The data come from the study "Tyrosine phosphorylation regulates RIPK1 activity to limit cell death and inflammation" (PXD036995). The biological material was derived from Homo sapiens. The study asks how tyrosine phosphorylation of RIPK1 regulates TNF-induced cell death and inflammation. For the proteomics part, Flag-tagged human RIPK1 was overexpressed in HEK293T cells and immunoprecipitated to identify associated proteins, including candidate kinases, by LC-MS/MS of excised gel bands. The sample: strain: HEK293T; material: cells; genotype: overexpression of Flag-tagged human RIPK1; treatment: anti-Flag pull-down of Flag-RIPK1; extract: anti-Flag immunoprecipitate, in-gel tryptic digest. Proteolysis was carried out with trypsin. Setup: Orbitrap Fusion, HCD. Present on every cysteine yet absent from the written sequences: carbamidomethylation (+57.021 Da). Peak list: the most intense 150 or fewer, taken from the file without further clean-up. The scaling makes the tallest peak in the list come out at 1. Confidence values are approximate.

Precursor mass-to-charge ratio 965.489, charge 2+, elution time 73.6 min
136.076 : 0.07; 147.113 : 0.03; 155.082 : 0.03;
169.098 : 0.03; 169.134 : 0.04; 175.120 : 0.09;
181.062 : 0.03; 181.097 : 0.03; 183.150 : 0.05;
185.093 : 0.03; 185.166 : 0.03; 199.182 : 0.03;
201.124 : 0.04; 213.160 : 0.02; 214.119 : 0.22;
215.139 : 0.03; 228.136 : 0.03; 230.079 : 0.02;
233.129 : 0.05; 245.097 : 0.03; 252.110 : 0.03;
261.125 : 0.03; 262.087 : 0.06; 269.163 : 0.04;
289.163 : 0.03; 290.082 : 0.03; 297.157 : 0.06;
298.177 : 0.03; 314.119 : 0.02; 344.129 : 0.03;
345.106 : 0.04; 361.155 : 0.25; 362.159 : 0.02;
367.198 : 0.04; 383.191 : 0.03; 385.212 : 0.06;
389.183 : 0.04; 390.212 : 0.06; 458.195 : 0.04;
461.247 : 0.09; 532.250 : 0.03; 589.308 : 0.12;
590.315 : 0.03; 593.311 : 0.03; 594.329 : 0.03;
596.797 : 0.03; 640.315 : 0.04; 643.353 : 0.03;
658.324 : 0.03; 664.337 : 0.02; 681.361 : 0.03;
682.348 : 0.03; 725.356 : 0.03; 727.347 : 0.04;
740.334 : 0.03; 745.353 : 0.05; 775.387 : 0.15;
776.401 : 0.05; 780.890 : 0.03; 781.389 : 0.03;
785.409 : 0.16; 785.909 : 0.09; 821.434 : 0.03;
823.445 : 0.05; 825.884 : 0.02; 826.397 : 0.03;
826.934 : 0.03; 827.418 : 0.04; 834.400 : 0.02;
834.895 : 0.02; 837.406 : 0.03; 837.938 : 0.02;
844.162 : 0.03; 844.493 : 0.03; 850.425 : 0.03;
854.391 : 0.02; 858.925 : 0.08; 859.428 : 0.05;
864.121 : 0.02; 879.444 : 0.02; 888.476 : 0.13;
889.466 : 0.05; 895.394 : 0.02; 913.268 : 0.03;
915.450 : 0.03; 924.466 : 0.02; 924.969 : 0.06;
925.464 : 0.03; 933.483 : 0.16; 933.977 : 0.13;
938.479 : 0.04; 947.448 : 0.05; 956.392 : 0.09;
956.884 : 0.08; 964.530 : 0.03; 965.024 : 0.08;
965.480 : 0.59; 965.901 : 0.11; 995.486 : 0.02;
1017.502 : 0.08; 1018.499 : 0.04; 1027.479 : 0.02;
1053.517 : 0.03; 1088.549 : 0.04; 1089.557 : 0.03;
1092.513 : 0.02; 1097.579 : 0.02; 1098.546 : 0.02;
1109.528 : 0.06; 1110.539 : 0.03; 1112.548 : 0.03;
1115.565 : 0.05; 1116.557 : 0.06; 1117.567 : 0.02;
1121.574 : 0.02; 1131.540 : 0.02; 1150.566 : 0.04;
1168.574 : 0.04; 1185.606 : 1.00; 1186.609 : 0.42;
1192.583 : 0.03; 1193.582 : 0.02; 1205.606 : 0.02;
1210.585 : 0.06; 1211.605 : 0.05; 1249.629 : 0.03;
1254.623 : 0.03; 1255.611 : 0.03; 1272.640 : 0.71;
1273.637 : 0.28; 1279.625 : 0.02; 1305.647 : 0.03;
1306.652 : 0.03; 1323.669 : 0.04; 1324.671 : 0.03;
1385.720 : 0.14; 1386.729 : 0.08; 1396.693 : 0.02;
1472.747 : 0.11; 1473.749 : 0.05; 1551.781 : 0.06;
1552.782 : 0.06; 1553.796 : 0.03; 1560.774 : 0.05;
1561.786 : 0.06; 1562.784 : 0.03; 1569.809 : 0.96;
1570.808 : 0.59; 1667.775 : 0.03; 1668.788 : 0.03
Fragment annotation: {"175.120": "y1+", "289.163": "y2+", "390.212": "y3+", "461.247": "y4+", "589.308": "y5+", "775.387": "y6+", "888.476": "y7+", "1017.502": "y8+", "1088.549": "y9+", "1185.606": "y10+", "593.311": "y10++", "1272.640": "y11+", "1385.720": "y12+", "1472.747": "y13+", "1569.809": "y14+", "785.409": "y14++", "858.925": "y15++", "214.119": "b2+", "361.155": "b3+", "658.324": "b6+", "745.353": "b7+", "1168.574": "y10-NH3+", "1254.623": "y11-H2O+", "1255.611": "y11-NH3+", "1551.781": "y14-H2O+", "1552.782": "y14-NH3+", "776.401": "y14-H2O++", "297.157": "b3-CH4SO+", "344.129": "b3-NH3+", "594.329": "b6-CH4SO+", "640.315": "b6-H2O+", "681.361": "b7-CH4SO+", "727.347": "b7-H2O+", "933.483": "p-CH4SO++", "965.480": "p++", "169.098": "internal PA", "185.093": "internal PS", "201.124": "internal SL", "245.097": "internal M[+15.9949]P", "262.087": "internal NM[+15.9949]", "298.177": "internal PSL", "385.212": "internal PSLS", "362.159": "b3+ M+1", "590.315": "y5+ M+1", "785.909": "y14++ M+1", "859.428": "y15++ M+1", "933.977": "p-CH4SO++ M+1", "1018.499": "y8+ M+1", "1089.557": "y9+ M+1", "1186.609": "y10+ M+1", "1273.637": "y11+ M+1", "1386.729": "y12+ M+1", "1473.749": "y13+ M+1", "1553.796": "y14-NH3+ M+1", "1570.808": "y14+ M+1"}
What it could be:
#1 VNM[+15.9949]PSLSPAELWQATNR (confidence 99%)
Mods: oxidation on M3
Molecular formula: C83H132N24O27S
Monoisotopic mass: 1928.9414 Da
Bond coverage: 15 of 16
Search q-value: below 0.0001
From protein: Probable proline--tRNA ligase, mitochondrial (PARS2, Q7L3T8)
Organism: Homo sapiens
Neutral mass: 1928.963 Da
Order not fixed by the main ion series: V1-N2